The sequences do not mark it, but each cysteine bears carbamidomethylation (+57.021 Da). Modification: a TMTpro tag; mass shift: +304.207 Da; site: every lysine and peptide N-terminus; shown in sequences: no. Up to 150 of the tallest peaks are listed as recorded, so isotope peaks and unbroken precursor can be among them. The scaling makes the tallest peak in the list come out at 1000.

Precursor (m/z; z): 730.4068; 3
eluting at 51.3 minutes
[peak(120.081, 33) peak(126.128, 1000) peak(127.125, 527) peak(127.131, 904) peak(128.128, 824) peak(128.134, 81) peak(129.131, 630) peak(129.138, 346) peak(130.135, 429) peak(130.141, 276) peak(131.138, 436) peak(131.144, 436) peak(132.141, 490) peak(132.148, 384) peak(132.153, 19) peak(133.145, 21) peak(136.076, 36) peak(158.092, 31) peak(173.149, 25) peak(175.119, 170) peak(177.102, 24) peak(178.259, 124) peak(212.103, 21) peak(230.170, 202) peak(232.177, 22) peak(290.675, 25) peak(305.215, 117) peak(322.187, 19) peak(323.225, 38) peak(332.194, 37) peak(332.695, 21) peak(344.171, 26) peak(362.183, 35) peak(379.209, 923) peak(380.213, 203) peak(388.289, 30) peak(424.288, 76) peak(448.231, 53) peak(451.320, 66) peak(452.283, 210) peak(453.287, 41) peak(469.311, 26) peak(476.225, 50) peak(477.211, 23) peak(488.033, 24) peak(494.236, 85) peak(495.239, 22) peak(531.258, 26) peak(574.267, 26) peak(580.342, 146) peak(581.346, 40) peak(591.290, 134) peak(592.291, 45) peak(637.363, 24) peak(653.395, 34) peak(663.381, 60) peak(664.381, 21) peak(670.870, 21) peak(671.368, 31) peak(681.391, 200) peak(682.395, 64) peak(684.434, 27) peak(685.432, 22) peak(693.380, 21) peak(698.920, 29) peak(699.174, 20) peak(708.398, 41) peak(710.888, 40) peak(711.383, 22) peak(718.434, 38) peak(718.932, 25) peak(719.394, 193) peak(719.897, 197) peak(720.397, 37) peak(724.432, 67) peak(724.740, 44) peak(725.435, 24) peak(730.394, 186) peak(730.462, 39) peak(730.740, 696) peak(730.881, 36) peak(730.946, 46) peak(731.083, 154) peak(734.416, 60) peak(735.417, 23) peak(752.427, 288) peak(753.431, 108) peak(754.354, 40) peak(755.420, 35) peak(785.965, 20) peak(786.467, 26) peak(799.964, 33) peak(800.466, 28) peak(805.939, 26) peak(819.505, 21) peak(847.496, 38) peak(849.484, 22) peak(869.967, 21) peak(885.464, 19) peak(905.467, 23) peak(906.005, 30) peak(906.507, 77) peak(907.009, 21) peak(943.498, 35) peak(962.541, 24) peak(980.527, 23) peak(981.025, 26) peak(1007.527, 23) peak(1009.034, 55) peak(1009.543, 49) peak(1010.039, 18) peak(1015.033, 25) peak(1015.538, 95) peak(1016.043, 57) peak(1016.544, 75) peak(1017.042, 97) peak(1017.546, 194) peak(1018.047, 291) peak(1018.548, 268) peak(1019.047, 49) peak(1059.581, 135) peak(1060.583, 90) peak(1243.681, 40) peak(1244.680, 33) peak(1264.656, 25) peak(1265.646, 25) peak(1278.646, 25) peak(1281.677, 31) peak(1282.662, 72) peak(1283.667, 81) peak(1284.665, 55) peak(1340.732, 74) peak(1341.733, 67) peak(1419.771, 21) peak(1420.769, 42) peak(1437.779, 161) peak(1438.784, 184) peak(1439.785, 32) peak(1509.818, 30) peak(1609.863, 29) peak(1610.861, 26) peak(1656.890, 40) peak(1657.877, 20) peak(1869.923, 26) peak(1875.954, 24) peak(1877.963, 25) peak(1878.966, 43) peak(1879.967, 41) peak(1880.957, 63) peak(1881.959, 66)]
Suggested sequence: FQTAPPGKYPN(deam)GFR
Conf.: 99%
Modifications: deamidation on N11
Theoretical neutral mass: 2188.1926 Da
Error: +2.7 ppm
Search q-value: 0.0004
Protein's organism: Mus musculus
Stretches of unproven order: G7-K8
Annotation:
- 120.081: immonium F
- 126.128: reporter
- 127.125: reporter
- 127.131: reporter
- 128.128: reporter
- 128.134: reporter
- 129.131: reporter
- 129.138: reporter
- 130.135: reporter
- 130.141: reporter
- 131.138: reporter
- 131.144: reporter
- 132.141: reporter
- 132.148: reporter
- 132.153: reporter
- 133.145: reporter
- 136.076: immonium Y
- 158.092: y1-NH3+
- 175.119: y1+
- 305.215: intact tag
- 322.187: y2+
- 362.183: y3-NH3+
- 379.209: y3+
- 380.213: y3+ M+1
- 424.288: a1+
- 452.283: b1+
- 453.287: b1+ M+1
- 476.225: y4-H2O+
- 477.211: y4-NH3+
- 494.236: y4+
- 495.239: y4+ M+1
- 574.267: y5-NH3+
- 580.342: b2+
- 581.346: b2+ M+1
- 591.290: y5+
- 592.291: y5+ M+1
- 653.395: a3+
- 663.381: b3-H2O+
- 664.381: b3-H2O+ M+1
- 670.870: y9++
- 671.368: y9++ M+1
- 681.391: b3+
- 682.395: b3+ M+1
- 684.434: internal PPGK
- 685.432: internal PPGK M+1
- 710.888: y10-NH3++
- 718.434: b8++
- 718.932: b8++ M+1
- 719.394: y10++
- 719.897: y10++ M+1
- 720.397: y10++ M+2
- 724.432: a4+
- 725.435: a4+ M+1
- 734.416: b4-H2O+
- 735.417: b4-H2O+ M+1
- 752.427: b4+
- 753.431: b4+ M+1
- 754.354: y6+
- 799.964: b9++
- 800.466: b9++ M+1
- 847.496: internal PPGKY
- 849.484: b5+
- 906.005: b11++
- 1243.681: y8+
- 1244.680: y8+ M+1
- 1340.732: y9+
- 1341.733: y9+ M+1
- 1420.769: y10-NH3+
- 1437.779: y10+
- 1438.784: y10+ M+1
- 1439.785: y10+ M+2
- 1609.863: y12+
- 1610.861: y12+ M+1

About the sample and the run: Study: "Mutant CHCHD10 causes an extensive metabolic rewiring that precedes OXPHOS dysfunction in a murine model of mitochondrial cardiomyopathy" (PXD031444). The sample was prepared from Mus musculus. The sample: material: heart. The protease here was trypsin. The spectra come from Orbitrap Fusion Lumos, and fragmentation was by HCD.